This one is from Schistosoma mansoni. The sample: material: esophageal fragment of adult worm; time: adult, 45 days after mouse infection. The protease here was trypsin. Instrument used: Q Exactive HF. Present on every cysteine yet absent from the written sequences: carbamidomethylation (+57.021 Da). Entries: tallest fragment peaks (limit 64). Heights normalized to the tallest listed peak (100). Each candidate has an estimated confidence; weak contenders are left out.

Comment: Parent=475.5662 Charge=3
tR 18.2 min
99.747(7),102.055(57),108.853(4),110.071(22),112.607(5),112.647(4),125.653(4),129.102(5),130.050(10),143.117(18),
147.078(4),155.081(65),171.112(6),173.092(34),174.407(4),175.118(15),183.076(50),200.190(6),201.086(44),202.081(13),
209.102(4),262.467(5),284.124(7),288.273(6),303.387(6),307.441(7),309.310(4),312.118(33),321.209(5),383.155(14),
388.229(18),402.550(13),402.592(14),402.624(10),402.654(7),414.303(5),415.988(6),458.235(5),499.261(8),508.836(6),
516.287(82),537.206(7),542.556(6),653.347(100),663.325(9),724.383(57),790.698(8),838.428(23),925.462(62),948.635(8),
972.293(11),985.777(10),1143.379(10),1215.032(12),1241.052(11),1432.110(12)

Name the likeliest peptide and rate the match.
EAEAVSNAHQNVR
How sure: firm
Competing matches: none found

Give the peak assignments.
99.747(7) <n/a>,102.055(57) <a1>,108.853(4) <n/a>,110.071(22) <immonium H>,112.607(5) <n/a>,112.647(4) <n/a>,125.653(4) <n/a>,129.102(5) <n/a>,130.050(10) <n/a>,143.117(18) <int(AV-CO)>,
147.078(4) <n/a>,155.081(65) <n/a>,171.112(6) <int(AV)>,173.092(34) <a2>,174.407(4) <n/a>,175.118(15) <y1>,183.076(50) <b2-H2O>,200.190(6) <n/a>,201.086(44) <b2>,202.081(13) <int(SN)>,
209.102(4) <int(AH)>,262.467(5) <n/a>,284.124(7) <n/a>,288.273(6) <n/a>,303.387(6) <n/a>,307.441(7) <n/a>,309.310(4) <n/a>,312.118(33) <b3-H2O>,321.209(5) <n/a>,383.155(14) <b4-H2O>,
388.229(18) <y3>,402.550(13) <n/a>,402.592(14) <n/a>,402.624(10) <n/a>,402.654(7) <n/a>,414.303(5) <n/a>,415.988(6) <n/a>,458.235(5) <n/a>,499.261(8) <y4-NH3>,508.836(6) <n/a>,
516.287(82) <y4>,537.206(7) <n/a>,542.556(6) <n/a>,653.347(100) <y5>,663.325(9) <n/a>,724.383(57) <y6>,790.698(8) <n/a>,838.428(23) <y7>,925.462(62) <y8>,948.635(8) <n/a>,
972.293(11) <n/a>,985.777(10) <n/a>,1143.379(10) <n/a>,1215.032(12) <n/a>,1241.052(11) <n/a>,1432.110(12) <n/a>

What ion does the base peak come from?
m/z 653.347 is due to y5, that is, the last 5 residues (HQNVR), charge 1+.

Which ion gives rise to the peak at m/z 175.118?
You are looking at y1 at m/z 175.118, which corresponds to the last residue (R), charge 1+.

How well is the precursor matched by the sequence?
Computed m/z 475.5674, giving -2.5 ppm error.